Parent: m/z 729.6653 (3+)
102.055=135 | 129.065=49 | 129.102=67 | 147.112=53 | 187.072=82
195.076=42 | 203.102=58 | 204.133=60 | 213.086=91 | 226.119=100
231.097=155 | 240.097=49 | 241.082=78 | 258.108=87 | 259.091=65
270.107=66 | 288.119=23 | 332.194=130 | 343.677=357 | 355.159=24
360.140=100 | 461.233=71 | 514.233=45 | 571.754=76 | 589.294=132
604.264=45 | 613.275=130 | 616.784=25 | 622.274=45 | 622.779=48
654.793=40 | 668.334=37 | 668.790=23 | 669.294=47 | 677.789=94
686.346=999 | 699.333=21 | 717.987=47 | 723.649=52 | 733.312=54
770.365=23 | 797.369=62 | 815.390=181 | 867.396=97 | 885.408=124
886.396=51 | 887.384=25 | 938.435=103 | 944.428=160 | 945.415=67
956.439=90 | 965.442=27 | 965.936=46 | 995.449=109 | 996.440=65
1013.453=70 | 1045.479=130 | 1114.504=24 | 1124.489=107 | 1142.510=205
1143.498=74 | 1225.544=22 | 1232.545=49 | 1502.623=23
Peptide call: EQGVREADAGETEEPGAEGAGK, 99%
Molecular formula: C87H139N27O39; Theoretical neutral mass: 2185.9723 Da; Precursor error: +0.8 ppm; Matched intensity: 90%; Bonds covered: 16 of 21; Protein's organism: Homo sapiens
Fragment assignments: 102.055 = a1+ | 129.065 = int(AG) | 129.102 = y1-H2O+ | 147.112 = y1+ | 187.072 = int(AD) | 203.102 = int(ET-CO) | 204.133 = y2+ | 213.086 = int(ET-H2O) | 226.119 = int(PGA) | 231.097 = int(ET) | 240.097 = b2-H2O+ | 241.082 = b2-NH3+ | 258.108 = b2+ | 259.091 = int(EE) | 270.107 = int(GET-H2O) | 288.119 = int(GET) | 332.194 = y4+ | 343.677 = y8++ | 355.159 = int(EPGA) | 360.140 = int(ETE) | 461.233 = y5+ | 514.233 = y11-H2O++ | 571.754 = b11++ | 589.294 = y7+ | 613.275 = b12-H2O++ | 622.274 = b12++ | 622.779 = b12++ M+1 | 668.334 = y8-H2O+ | 677.789 = b13-H2O++ | 686.346 = y8+ | 699.333 = b6+ | 723.649 = p-H2O+++ | 770.365 = b7+ | 797.369 = y9-H2O+ | 815.390 = y9+ | 867.396 = b8-H2O+ | 885.408 = b8+ | 887.384 = y18++ | 938.435 = b9-H2O+ | 944.428 = y10+ | 956.439 = b9+ | 965.442 = y20++ | 965.936 = y20++ M+1 | 995.449 = b10-H2O+ | 996.440 = b10-NH3+ | 1013.453 = b10+ | 1045.479 = y11+ | 1114.504 = a11+ | 1124.489 = b11-H2O+ | 1142.510 = b11+ | 1225.544 = b12-H2O+

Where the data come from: Sample organism: Homo sapiens. Sample conditions: material: colorectal tissue, microdissected cells (FFPE); clinical group: adenoma. Ion dissociation was performed by HCD.